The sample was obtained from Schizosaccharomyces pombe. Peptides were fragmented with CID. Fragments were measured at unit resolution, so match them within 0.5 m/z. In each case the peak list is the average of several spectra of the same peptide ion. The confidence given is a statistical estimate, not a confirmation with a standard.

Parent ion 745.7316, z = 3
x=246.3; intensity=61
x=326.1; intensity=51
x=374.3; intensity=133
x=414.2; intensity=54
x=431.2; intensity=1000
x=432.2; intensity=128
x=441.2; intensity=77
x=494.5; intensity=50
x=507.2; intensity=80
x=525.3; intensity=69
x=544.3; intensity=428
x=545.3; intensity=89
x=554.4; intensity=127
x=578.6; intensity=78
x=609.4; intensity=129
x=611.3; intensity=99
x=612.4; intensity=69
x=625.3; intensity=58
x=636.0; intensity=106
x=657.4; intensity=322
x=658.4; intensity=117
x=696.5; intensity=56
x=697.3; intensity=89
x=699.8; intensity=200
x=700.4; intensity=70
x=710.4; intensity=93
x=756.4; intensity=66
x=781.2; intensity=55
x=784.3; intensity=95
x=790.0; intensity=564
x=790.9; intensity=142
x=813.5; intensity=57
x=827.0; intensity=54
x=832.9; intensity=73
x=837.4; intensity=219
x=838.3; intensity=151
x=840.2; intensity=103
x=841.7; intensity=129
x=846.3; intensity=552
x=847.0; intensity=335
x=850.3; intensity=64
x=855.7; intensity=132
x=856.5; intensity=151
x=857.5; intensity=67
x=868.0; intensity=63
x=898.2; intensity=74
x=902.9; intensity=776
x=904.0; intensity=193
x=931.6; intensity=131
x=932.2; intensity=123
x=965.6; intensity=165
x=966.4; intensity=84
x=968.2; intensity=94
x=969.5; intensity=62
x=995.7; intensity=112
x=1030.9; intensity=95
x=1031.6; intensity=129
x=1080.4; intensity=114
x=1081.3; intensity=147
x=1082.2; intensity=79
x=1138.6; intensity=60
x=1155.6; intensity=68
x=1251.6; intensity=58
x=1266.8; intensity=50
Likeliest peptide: DPEVLGILQDPAMQAILGQAR
Conf.: 99%
Chemical formula: C97H163N27O31S
Calculated monoisotopic mass: 2234.1729 Da
Share of listed intensity explained: 71%
Backbone bonds with an ion: 15 of 20
From protein: Heat shock protein sti1 homolog (sti1, Q9USI5)
Protein's organism: Schizosaccharomyces pombe
Order not fixed by the main ion series: D1-V4, P11-A12, Q14-A15
Peak identities:
246.3  y2+
374.3  y3+
414.2  y4-NH3+
431.2  y4+
432.2  y4+ iso1
441.2  b4+
494.5  y9++
544.3  y5+
545.3  y5+ iso1
554.4  b5+
578.6  y11++
611.3  b6+
636.0  y12++
657.4  y6+
658.4  y6+ iso1
699.8  y13++
710.4  y7-H2O+
756.4  y14++
790.0  b15++
837.4  b8+
838.3  b8+ iso1
841.7  y16++
846.3  b16++
856.5  y8+
857.5  y8+ iso1
898.2  y17++
902.9  b17++
931.6  b18++
965.6  b9+
966.4  b9+ iso1
969.5  y9-H2O+
995.7  b19++
1030.9  b20++
1080.4  b10+
1138.6  y11-NH3+
1155.6  y11+